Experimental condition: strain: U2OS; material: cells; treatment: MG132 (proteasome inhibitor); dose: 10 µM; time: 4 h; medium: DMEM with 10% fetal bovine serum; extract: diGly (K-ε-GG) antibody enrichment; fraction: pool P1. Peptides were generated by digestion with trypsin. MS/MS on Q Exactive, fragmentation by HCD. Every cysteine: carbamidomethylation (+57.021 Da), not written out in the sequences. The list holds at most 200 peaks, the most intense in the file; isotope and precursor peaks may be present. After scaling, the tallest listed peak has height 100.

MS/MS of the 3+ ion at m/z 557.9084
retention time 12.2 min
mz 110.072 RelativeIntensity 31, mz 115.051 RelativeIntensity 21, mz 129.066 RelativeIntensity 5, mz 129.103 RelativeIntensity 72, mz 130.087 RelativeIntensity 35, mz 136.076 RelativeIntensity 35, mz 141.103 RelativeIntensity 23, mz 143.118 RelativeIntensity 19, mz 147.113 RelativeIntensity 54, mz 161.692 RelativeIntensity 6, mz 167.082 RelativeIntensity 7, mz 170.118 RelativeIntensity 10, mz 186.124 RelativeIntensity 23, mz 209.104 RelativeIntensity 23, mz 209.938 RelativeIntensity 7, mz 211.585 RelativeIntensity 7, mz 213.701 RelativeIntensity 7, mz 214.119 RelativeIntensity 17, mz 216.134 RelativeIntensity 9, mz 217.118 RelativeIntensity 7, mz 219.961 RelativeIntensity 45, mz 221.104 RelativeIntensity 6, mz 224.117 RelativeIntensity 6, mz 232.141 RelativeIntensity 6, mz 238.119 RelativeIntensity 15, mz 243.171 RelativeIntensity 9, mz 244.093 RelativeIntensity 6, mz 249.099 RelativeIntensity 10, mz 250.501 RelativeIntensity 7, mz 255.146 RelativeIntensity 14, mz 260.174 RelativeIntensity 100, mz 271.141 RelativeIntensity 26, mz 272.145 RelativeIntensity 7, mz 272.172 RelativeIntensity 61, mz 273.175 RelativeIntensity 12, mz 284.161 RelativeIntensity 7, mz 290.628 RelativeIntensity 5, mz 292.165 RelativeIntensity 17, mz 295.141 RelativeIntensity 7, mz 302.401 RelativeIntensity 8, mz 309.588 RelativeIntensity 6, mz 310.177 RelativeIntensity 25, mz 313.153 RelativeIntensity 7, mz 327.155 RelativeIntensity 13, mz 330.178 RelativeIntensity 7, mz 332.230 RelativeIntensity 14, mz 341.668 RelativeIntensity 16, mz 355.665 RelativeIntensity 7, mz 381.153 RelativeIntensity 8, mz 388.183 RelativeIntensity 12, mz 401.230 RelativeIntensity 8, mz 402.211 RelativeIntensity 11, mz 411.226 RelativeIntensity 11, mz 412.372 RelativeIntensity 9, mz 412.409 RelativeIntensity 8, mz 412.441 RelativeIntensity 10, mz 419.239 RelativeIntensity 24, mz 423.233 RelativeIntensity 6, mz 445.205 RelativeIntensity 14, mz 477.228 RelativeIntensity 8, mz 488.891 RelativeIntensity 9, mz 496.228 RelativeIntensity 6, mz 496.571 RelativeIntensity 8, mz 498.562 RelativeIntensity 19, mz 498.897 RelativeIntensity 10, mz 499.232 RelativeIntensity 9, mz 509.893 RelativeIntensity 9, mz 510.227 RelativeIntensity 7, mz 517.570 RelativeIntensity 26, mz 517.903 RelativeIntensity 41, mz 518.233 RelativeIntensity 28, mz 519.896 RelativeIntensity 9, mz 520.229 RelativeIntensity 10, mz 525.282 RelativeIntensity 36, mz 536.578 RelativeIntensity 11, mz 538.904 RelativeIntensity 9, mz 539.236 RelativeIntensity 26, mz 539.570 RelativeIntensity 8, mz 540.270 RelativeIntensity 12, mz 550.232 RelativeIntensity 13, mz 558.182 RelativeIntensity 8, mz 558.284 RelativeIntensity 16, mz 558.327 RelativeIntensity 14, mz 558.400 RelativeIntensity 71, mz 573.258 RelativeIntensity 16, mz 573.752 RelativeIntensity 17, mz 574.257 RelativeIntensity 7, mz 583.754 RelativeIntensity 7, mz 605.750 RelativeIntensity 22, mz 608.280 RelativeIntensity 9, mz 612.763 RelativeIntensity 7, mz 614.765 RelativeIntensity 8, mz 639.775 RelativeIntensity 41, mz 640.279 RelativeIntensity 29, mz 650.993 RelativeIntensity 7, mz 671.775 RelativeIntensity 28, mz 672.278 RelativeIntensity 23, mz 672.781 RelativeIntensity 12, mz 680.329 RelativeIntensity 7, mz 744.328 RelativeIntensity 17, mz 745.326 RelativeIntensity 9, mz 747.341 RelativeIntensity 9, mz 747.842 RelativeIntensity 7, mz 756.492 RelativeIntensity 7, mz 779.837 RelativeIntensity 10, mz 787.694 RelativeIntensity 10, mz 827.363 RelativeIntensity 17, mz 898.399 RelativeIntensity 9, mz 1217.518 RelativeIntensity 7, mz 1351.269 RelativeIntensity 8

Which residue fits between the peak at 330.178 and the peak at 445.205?
That is a gap of 115.027, so it matches aspartate (D) (residue mass 115.027).

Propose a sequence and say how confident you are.
SK[+114.0429]DQHAM[+15.9949]GM[+15.9949]ETYK
Assignment confidence: high, 99%

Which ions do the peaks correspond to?
110.07 H immonium; 129.10 y1-H2O; 130.09 y1-NH3; 136.08 Y immonium; 147.11 y1; 292.17 y2-H2O; 310.18 y2; 313.15 b2-NH3; 330.18 b2; 355.67 b5^2; 381.15 DQH internal; 411.23 y3; 445.21 b3; 518.23 y9-CH4SO^2; 536.58 precursor-CH4SO^3; 540.27 y4; 550.23 y9^2; 605.75 y10-NH3^2; 639.78 y11-CH4SO^2; 640.28 y11-CH4SO^2+i; 671.78 y11^2; 672.28 y11^2+i; 672.78 y11^2+2i; 680.33 y6-CH4SO; 744.33 y6; 745.33 y6+i; 827.36 y7-CH4SO; 898.40 y8-CH4SO

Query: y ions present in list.
y1, y2, y3, y4, y6, y9 and y11.